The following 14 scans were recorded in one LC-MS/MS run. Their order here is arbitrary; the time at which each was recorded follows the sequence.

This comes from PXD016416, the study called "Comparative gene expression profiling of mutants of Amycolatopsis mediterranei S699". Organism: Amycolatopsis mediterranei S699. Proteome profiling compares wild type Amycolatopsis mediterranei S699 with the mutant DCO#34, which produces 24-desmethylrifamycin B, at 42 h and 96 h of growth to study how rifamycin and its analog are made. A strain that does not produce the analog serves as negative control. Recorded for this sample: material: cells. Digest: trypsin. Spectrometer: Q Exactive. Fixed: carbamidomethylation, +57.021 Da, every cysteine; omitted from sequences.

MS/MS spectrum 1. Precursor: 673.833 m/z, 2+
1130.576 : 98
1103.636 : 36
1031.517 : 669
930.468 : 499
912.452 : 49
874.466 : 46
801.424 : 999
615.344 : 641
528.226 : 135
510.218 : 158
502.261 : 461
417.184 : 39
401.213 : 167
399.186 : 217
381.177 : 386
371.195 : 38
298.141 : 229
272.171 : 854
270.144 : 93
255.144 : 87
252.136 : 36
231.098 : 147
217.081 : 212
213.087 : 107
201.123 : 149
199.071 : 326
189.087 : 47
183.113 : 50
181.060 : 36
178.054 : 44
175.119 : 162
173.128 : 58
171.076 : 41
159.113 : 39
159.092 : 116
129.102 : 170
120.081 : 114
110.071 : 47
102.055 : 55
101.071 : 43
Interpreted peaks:
ion	m/z
a1	102.055
immonium W	159.092
internal VT-CO	173.128
y1	175.119
internal VT-H2O	183.113
a2	189.087
b2-H2O	199.071
internal VT	201.123
internal TE-H2O	213.087
b2	217.081
internal TE	231.098
y2-NH3	255.144
y2	272.171
b3-H2O	298.141
b4-H2O	399.186
y3	401.213
y4	502.261
b5-H2O	528.226
y5	615.344
y6	801.424
y7-H2O	912.452
y7	930.468
y8	1031.517
y9	1130.576
Best match: ESVTEWLTEPR
Confidence: 99%
Elution time: 46.7 minutes

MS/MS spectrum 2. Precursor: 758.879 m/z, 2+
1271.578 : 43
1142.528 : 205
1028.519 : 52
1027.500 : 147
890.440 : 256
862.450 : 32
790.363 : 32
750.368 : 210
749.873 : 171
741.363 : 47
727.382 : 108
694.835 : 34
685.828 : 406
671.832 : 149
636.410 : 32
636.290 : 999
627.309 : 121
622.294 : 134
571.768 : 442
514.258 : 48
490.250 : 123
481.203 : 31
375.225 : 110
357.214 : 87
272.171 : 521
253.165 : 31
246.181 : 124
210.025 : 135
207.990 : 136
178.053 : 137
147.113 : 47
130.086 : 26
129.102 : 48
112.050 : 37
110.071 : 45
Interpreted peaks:
ion	m/z
immonium H	110.071
y1-H2O	129.102
y1-NH3	130.086
y1	147.113
y2	246.181
b2-NH3	253.165
y3-H2O	357.214
y3	375.225
internal HDEV	481.203
y4	490.250
b9 2+	514.258
b10 2+	571.768
y5	627.309
b11 2+	636.290
b12 2+	685.828
b7	727.382
prec-H2O 2+	749.873
prec-NH3 2+	750.368
y6	790.363
a8	862.450
b8	890.440
b9	1027.500
b10	1142.528
b11	1271.578
Best match: LRNANSAYHDEVK
Confidence: 99%
Elution time: 31.5 minutes

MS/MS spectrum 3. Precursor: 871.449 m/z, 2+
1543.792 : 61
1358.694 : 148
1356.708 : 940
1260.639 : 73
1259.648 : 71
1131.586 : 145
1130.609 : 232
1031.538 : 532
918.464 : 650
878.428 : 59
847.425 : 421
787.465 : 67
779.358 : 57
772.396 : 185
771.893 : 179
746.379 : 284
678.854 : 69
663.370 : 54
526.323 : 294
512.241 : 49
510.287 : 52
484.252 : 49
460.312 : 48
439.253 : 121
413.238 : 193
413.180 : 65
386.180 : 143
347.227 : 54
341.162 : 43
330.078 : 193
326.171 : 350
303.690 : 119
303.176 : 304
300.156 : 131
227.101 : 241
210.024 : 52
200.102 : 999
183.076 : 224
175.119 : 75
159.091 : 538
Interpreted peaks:
ion	m/z
immonium W	159.091
y1	175.119
b2-NH3	183.076
b2	200.102
internal PE	227.101
y3	303.176
internal PEV	326.171
b3	386.180
internal WPE	413.180
internal EVIA	413.238
internal PEVI	439.253
internal PEVIA	510.287
y14 2+	678.854
y8	746.379
y15 2+	771.893
y15 2+ isotope	772.396
y9	847.425
b8-NH3	878.428
y10	918.464
y11	1031.538
y12	1130.609
y13	1259.648
y14	1356.708
Best match: AQWPEVIATGTVADAGR
Confidence: 99%
Elution time: 53.1 minutes

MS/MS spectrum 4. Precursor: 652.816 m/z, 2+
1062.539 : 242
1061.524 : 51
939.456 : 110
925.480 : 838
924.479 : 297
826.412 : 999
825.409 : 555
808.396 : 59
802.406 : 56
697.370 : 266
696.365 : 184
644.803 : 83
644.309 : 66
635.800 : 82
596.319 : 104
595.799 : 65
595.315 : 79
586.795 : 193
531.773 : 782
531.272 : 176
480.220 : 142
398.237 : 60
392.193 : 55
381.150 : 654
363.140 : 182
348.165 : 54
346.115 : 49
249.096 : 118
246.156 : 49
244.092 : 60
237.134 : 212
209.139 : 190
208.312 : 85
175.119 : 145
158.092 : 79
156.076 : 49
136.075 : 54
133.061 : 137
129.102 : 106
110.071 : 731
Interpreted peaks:
ion	m/z
immonium H	110.071
immonium Y	136.075
y1-NH3	158.092
y1	175.119
internal HV-CO	209.139
internal HV	237.134
b2	244.092
y2	246.156
b3-H2O	363.140
b3	381.150
y3-NH3	392.193
b4	480.220
y9 2+	531.272
y5	595.315
y6	696.365
y7	825.409
y8	924.479
Best match: DQHVETSVYAR
Confidence: 99%
Elution time: 26.8 minutes

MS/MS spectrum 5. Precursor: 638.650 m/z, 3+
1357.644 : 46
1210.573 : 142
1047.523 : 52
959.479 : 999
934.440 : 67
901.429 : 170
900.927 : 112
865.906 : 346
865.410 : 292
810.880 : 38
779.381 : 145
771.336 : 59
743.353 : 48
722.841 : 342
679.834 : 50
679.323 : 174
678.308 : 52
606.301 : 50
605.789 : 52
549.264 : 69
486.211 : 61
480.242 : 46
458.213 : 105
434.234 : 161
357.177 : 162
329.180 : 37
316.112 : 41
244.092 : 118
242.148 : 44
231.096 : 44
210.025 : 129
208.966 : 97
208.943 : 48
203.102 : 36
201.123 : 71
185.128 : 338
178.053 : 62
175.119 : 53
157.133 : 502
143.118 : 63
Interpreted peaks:
ion	m/z
a2	157.133
y1	175.119
b2	185.128
internal IS	201.123
b3	242.148
internal AGD	244.092
a4	329.180
b4	357.177
y4	434.234
y9 2+	480.242
y5	549.264
y12 2+	605.789
y6	678.308
y13 2+	679.323
y14 2+	722.841
y15 2+	779.381
b17-H2O 2+	810.880
y17 2+	865.410
y17 2+ isotope	865.906
y18 2+	900.927
y18 2+ isotope	901.429
y9	959.479
y12	1210.573
y13	1357.644
Best match: LAGDISFGGHPALEDSATR
Confidence: 99%
Elution time: 39.8 minutes

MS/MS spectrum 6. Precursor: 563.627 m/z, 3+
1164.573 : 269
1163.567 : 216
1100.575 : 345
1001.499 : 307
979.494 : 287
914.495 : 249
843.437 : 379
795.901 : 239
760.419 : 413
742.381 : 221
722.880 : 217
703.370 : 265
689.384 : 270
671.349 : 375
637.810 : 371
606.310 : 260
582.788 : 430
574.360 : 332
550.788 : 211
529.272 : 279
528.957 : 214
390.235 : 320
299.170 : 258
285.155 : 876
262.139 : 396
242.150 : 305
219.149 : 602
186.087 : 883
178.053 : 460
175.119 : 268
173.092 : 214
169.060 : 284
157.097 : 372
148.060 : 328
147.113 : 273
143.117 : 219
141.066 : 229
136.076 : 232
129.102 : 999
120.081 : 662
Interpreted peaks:
ion	m/z
a2	129.102
y1	147.113
b2	157.097
y2	262.139
b3	285.155
internal GQL	299.170
y3	390.235
y5	574.360
y12-NH3 2+	637.810
y6	689.384
y7	760.419
y9-CH4SO	914.495
y11	1163.567
y11 isotope	1164.573
Best match: VGQLQGQAM[Oxidation]ADALKDK
Confidence: 99%
Elution time: 30.2 minutes

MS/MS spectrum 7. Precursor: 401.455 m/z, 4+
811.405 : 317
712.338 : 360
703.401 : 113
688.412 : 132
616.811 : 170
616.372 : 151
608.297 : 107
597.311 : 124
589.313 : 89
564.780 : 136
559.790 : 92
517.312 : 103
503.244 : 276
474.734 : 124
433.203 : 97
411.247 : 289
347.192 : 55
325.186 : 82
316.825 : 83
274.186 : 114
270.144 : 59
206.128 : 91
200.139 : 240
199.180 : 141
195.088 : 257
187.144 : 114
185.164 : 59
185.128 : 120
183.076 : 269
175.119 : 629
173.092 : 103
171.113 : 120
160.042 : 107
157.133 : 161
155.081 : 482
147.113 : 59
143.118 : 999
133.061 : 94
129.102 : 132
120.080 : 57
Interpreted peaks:
ion	m/z
internal GI-CO	143.118
internal GI	171.113
a2	173.092
y1	175.119
b2-H2O	183.076
internal GH	195.088
y3 2+	206.128
y2	274.186
y8 3+	316.825
y3	411.247
y8 2+	474.734
y9 2+	503.244
y10 2+	559.790
y5	597.311
y11-NH3 2+	608.297
y11 2+	616.811
y6	712.338
y7	811.405
Best match: EAGINLGHVDADHVR
Confidence: 99%
Elution time: 32.8 minutes

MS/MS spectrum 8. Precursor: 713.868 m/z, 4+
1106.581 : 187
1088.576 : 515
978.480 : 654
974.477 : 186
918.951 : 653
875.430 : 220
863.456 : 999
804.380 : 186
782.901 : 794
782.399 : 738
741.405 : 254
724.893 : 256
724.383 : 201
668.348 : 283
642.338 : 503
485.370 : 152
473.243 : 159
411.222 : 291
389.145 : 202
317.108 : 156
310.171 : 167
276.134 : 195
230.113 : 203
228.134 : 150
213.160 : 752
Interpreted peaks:
ion	m/z
b2	213.160
internal LN	228.134
internal TQ	230.113
internal FQ	276.134
y2	310.171
internal NSD	317.108
internal SWD	389.145
y3	411.222
b6	642.338
y11 2+	668.348
b7-NH3	724.383
y12 2+	724.893
b7	741.405
y13 2+	782.399
y13 2+ isotope	782.901
y7	863.456
y14 2+	875.430
y15 2+	918.951
y16-NH3 2+	974.477
y8	978.480
y9-H2O	1088.576
y9	1106.581
Best match: VLLNSDVFQSWDITQKDPQQVTYK
Confidence: 99%
Elution time: 51.1 minutes

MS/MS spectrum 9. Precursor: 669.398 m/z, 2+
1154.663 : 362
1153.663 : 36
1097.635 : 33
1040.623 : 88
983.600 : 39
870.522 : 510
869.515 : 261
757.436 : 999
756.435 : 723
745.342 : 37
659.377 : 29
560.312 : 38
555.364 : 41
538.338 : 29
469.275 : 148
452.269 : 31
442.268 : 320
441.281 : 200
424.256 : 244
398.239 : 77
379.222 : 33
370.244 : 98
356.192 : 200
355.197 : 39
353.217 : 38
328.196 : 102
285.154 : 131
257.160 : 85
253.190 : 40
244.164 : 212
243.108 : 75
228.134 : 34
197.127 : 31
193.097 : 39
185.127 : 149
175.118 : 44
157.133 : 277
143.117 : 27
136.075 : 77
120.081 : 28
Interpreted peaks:
ion	m/z
a2	157.133
y1	175.118
b2	185.127
internal LGG	228.134
internal LGGG	285.154
a5	328.196
internal PVSA	355.197
b5	356.192
a6	441.281
b6	469.275
y6	560.312
y7	659.377
y8	756.435
y9	869.515
y13	1153.663
Best match: ALGGGILPVSAVAGR
Confidence: 99%
Elution time: 53.7 minutes

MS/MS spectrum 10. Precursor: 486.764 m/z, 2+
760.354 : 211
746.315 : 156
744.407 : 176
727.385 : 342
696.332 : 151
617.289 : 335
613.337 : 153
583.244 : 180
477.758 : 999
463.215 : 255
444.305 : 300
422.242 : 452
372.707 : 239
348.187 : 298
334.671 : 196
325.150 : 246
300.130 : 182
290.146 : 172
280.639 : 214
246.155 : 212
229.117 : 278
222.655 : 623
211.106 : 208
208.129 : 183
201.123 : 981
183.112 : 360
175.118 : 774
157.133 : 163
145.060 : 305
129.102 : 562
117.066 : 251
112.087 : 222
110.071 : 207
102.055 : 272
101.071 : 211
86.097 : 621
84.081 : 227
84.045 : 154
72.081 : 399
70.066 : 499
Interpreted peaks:
ion	m/z
immonium V	72.081
immonium E-H2O	84.045
immonium L/I	86.097
a1	102.055
immonium R-NH3	112.087
y1	175.118
a2	201.123
b2-H2O	211.106
b2	229.117
b3-H2O	325.150
y6 2+	372.707
y7 2+	422.242
y3	444.305
prec-H2O 2+	477.758
y5-NH3	613.337
y6-NH3	727.385
y6	744.407
Best match: EVNADIRR
Confidence: 95%
Elution time: 22.9 minutes

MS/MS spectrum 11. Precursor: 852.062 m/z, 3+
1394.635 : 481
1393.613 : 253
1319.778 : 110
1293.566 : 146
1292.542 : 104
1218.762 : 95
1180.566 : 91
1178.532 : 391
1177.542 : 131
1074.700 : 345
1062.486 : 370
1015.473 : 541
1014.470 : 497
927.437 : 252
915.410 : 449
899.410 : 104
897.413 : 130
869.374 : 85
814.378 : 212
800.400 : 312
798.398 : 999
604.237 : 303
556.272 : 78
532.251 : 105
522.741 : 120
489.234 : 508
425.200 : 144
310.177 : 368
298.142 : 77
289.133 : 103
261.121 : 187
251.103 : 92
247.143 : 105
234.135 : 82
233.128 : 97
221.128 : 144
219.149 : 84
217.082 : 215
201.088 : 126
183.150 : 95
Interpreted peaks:
ion	m/z
b2	201.088
internal TD	217.082
internal FV-CO	219.149
internal PY-CO	233.128
internal FV	247.143
internal YS	251.103
internal PY	261.121
internal CK	289.133
y2	310.177
y3	425.200
internal PYLD	489.234
b9-H2O 2+	522.741
b5	604.237
y6	798.398
b7	814.378
b8-H2O	897.413
b8	915.410
y7	927.437
y8	1014.470
y8 isotope	1015.473
b9	1062.486
y9	1177.542
y10	1292.542
y11	1393.613
Best match: AECKDPLTFVTDYSEPYLDYK
Confidence: 99%
Elution time: 52.1 minutes

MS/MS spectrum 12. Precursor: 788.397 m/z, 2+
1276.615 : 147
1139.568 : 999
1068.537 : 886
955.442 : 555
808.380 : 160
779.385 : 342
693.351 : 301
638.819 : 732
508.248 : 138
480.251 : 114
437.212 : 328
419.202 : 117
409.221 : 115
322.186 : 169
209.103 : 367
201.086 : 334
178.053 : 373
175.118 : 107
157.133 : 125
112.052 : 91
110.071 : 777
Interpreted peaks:
ion	m/z
immonium H	110.071
y1	175.118
b2	201.086
internal HA	209.103
y2	322.186
b4-H2O	419.202
b4	437.212
a5	480.251
b5	508.248
y10 2+	638.819
y5	693.351
prec-H2O 2+	779.385
y6	808.380
y7	955.442
y8	1068.537
y9	1139.568
y10	1276.615
Best match: EAVHALFDELEFR
Confidence: 99%
Elution time: 49.8 minutes

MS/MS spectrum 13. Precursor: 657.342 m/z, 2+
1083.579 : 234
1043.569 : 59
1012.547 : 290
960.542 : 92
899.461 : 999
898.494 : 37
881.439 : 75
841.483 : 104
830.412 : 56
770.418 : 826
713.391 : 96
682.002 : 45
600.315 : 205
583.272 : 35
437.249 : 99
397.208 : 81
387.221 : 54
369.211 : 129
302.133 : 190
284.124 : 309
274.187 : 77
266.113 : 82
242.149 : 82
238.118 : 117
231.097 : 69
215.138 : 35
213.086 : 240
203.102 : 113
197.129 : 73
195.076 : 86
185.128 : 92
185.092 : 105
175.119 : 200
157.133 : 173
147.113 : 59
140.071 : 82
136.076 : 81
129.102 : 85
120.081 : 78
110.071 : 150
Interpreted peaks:
ion	m/z
immonium Y	136.076
internal AI-CO	157.133
y1	175.119
internal AI	185.128
a2	203.102
b2-H2O	213.086
b2	231.097
y2	274.187
b3-H2O	284.124
b3	302.133
b4-H2O	397.208
y3	437.249
b6-H2O	583.272
y4	600.315
y5	713.391
y6	770.418
y7	899.461
y8	1012.547
y9	1083.579
Best match: ETAIEGLYYVR
Confidence: 99%
Elution time: 44.0 minutes

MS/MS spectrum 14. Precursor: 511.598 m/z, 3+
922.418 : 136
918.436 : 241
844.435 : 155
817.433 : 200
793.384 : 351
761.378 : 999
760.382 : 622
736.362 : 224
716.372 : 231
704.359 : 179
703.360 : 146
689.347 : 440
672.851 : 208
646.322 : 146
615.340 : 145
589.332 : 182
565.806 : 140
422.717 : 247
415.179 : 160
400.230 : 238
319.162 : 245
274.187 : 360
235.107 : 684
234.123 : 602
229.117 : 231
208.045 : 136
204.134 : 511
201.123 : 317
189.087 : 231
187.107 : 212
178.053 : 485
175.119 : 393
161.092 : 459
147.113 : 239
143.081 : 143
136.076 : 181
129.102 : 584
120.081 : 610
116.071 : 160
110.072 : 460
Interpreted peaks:
ion	m/z
y1-H2O	129.102
y1	147.113
a2	161.092
y2-NH3	187.107
b2	189.087
y2	204.134
y3	319.162
internal DVEA	415.179
b8 2+	422.717
y11 2+	565.806
y12 2+	615.340
y13 2+	672.851
y7	689.347
y14 2+	716.372
y8	817.433
b8	844.435
Best match: TSDVEALKGAELDGK
Confidence: 99%
Elution time: 32.8 minutes